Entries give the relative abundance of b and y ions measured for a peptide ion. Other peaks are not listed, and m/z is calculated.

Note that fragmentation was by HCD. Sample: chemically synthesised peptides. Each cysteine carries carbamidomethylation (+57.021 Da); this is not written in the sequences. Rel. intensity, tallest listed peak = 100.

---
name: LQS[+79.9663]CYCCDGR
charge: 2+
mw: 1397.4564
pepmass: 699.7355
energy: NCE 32
mz_values: [175.119, 232.140, 242.150, 347.167, 507.198, 667.229, 830.292, 990.323, 1157.321]
intensity_values: [12, 66, 44, 17, 48, 100, 64, 65, 35]
ion: ["y1", "y2", "b2", "y3", "y4", "y5", "y6", "y7", "y8"]

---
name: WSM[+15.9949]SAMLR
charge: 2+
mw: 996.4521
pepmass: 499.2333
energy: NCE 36
mz_values: [175.119, 274.119, 288.203, 419.243, 490.281, 577.313, 724.348, 811.380]
intensity_values: [82, 16, 27, 32, 32, 100, 55, 75]
ion: ["y1", "b2", "y2", "y3", "y4", "y5", "y6", "y7"]

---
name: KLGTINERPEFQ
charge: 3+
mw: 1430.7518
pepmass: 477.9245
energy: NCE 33
mz_values: [147.076, 242.186, 294.145, 299.208, 400.255, 456.767, 505.293, 513.340, 520.240, 569.814, 627.382, 643.349, 676.341, 805.384, 919.427]
intensity_values: [96, 19, 15, 3, 15, 13, 3, 6, 3, 100, 1, 25, 4, 3, 3]
ion: ["y1", "b2", "y2", "b3", "b4", "b8^2", "b9^2", "b5", "y4", "b10^2", "b6", "b11^2", "y5", "y6", "y7"]

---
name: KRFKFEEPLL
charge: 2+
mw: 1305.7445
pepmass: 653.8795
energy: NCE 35
mz_values: [132.102, 245.186, 285.203, 342.239, 418.742, 432.272, 483.264, 531.790, 560.367, 588.332, 707.435, 836.478, 965.520, 1175.657]
intensity_values: [4, 15, 6, 50, 8, 4, 38, 74, 11, 38, 9, 30, 100, 3]
ion: ["y1", "y2", "b2", "y3", "b6^2", "b3", "b7^2", "b8^2", "b4", "b9^2", "b5", "b6", "b7", "b9"]

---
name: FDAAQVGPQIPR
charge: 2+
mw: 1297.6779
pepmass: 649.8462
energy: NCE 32
mz_values: [175.119, 263.103, 272.172, 334.140, 385.256, 405.177, 513.314, 533.235, 610.367, 632.304, 667.389, 766.457, 894.516, 965.553, 1036.590, 1151.617]
intensity_values: [3, 34, 27, 35, 4, 10, 1, 7, 26, 3, 100, 51, 28, 13, 7, 2]
ion: ["y1", "b2", "y2", "b3", "y3", "b4", "y4", "b5", "y5", "b6", "y6", "y7", "y8", "y9", "y10", "y11"]

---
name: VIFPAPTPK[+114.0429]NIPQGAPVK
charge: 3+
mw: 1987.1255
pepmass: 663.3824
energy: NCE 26
mz_values: [147.113, 213.160, 343.234, 348.706, 360.228, 405.248, 414.271, 457.281, 471.293, 528.318, 583.338, 599.351, 631.864, 682.388, 696.404, 726.419, 730.915, 766.433, 809.488, 814.960, 888.494, 923.531, 1165.669, 1262.722, 1292.736]
intensity_values: [6, 59, 12, 20, 12, 1, 1, 2, 5, 2, 1, 3, 45, 4, 69, 2, 68, 21, 4, 100, 57, 5, 1, 7, 1]
ion: ["y1", "b2", "y3", "y7^2", "b3", "y8^2", "y4", "b4", "y5", "b5", "y10^2", "y6", "y11^2", "y12^2", "y7", "b7", "y13^2", "y14^2", "y8", "y15^2", "y16^2", "y9", "y10", "y11", "b11"]

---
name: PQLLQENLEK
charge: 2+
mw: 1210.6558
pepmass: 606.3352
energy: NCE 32
mz_values: [147.113, 226.119, 276.155, 339.203, 389.239, 452.287, 503.282, 557.809, 580.345, 632.325, 709.388, 760.384, 823.431, 873.468, 936.515, 986.552, 1065.557, 1114.610]
intensity_values: [18, 100, 12, 42, 7, 11, 18, 2, 5, 17, 7, 26, 10, 50, 3, 70, 1, 18]
ion: ["y1", "b2", "y2", "b3", "y3", "b4", "y4", "y9^2", "b5", "y5", "b6", "y6", "b7", "y7", "b8", "y8", "b9", "y9"]